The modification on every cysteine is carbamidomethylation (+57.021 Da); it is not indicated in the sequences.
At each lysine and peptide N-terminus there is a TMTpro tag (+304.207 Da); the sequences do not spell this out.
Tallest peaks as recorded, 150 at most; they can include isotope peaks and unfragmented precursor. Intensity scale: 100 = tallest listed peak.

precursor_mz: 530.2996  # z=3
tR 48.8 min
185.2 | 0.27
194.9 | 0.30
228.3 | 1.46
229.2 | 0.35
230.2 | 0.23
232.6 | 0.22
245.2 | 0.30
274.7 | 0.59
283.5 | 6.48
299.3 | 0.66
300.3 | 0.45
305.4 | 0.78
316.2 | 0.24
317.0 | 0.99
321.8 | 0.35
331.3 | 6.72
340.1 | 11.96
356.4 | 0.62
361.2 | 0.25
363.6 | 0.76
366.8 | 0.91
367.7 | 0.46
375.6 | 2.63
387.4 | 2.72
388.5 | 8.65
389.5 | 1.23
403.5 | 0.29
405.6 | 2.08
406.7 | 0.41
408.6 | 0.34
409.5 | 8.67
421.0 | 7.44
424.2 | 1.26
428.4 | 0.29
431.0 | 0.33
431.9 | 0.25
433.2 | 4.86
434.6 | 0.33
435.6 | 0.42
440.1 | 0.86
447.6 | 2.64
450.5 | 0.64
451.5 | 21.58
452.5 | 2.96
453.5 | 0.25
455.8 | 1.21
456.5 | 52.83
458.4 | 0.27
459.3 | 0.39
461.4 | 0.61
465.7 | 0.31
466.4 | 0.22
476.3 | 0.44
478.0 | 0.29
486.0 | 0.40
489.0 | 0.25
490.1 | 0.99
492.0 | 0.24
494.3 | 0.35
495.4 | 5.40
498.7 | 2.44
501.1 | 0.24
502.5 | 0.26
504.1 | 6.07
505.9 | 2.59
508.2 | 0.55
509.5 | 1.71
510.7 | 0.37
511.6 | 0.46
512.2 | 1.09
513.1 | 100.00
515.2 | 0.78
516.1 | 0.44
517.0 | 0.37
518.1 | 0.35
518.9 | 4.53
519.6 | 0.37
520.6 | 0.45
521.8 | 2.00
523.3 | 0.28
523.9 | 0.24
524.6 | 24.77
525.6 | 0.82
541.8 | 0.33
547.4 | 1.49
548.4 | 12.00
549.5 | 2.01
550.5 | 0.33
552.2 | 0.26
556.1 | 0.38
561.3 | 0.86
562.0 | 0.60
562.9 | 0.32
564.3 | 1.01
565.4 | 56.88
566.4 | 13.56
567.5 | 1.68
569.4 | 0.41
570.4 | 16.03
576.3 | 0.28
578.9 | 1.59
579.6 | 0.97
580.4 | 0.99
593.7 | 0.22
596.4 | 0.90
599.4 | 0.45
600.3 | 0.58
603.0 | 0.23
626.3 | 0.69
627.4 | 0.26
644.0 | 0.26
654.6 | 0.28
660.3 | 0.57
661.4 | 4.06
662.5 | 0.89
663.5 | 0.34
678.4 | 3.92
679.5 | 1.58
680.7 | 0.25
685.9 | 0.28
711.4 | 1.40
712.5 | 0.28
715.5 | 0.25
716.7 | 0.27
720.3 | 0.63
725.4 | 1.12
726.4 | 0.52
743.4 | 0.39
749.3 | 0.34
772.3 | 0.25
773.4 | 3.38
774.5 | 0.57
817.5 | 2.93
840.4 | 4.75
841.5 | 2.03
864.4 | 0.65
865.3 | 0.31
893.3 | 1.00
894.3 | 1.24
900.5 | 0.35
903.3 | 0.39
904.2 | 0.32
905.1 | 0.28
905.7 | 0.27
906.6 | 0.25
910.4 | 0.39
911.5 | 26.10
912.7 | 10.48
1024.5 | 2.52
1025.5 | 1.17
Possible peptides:
1. QYDEALNK [99%]
Modifications: only the fixed ones
Calculated monoisotopic mass: 1587.8754 Da
Precursor mass error: +1.0 ppm
Share of listed intensity explained: 70%
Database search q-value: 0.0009
Ion assignments: 340.1 y3++, 433.2 b1+, 451.5 y1+, 452.5 y1+ 13C, 456.5 b5++, 513.1 b6++, 524.6 precursor-H2O+++, 548.4 y2-NH3+, 549.5 y2-NH3+ 13C, 565.4 y2+, 566.4 y2+ 13C, 661.4 y3-NH3+, 662.5 y3-NH3+ 13C, 678.4 y3+, 679.5 y3+ 13C, 840.4 b4+, 841.5 b4+ 13C, 911.5 b5+, 912.7 b5+ 13C, 1024.5 b6+, 1025.5 b6+ 13C

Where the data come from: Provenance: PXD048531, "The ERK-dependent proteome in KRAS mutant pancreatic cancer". The sample was taken from Homo sapiens. Recorded for this sample: material: cultured cells; health: pancreatic ductal adenocarcinoma (KRAS mutant); extract: total peptides (global proteome); multiplexed conditions: SCH772984 1 uM vs vehicle (DMSO), 1 h and 24 h; fraction: 16. Cleaved with trypsin. Mass spectrometer Orbitrap Fusion Lumos, fragmentation CID. Expect fragment mass errors of up to 0.5 m/z.